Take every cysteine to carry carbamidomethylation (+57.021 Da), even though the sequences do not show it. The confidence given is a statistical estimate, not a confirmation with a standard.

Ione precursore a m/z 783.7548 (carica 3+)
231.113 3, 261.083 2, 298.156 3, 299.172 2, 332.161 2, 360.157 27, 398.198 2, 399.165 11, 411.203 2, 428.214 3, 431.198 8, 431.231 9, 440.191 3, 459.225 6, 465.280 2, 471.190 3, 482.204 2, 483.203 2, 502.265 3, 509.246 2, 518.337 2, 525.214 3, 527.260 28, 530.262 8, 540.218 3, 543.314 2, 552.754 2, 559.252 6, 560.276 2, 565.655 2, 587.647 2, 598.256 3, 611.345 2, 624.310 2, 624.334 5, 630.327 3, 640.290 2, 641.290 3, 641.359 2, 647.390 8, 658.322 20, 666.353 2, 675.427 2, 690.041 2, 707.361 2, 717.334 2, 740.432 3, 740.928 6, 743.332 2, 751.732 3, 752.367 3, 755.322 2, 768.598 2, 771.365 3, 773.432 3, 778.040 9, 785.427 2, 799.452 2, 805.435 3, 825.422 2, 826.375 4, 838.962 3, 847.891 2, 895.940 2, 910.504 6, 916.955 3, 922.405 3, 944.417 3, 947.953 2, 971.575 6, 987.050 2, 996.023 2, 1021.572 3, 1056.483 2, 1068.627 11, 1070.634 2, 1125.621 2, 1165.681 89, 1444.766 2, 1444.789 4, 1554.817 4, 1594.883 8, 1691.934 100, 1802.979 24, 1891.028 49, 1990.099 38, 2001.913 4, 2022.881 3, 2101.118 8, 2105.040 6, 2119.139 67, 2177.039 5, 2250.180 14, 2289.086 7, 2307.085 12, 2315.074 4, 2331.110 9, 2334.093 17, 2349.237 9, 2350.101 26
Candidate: VMEVAQPDWKPPPEATLVLTK
Match confidence: 0.99
Modified residues: none; Chemical formula: C108H173N25O31S; Precursor mass error: -1.0 ppm; Share of listed intensity explained: 70%; Observed mass: 2348.243 Da
Peak identities: b2 = 231.113; internal VAQ = 299.172; a3 = 332.161; b3 = 360.157; internal PDW = 399.165; internal EVAQ = 428.214; internal MEVA = 431.198; a4 = 431.231; b4 = 459.225; a5 = 502.265; internal PDWK = 527.260; b5 = 530.262; internal PDWKP = 624.310; a6 = 630.327; b6-17 = 641.290; y12^2+ = 647.390; b6 = 658.322; y13^2+ = 740.432; y16^2+ = 910.504; y9 = 971.575; b9 = 1056.483; y10 = 1068.627; y11 = 1165.681; y14 = 1594.883; y15 = 1691.934; y16-17 = 1802.979; y17 = 1891.028; y18 = 1990.099; y19-18 = 2101.118; y19 = 2119.139; y20 = 2250.180; p = 2349.237

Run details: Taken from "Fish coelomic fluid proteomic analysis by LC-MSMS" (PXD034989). The peptides come from proteins digested with trypsin. The mass spectrometer was timsTOF Pro.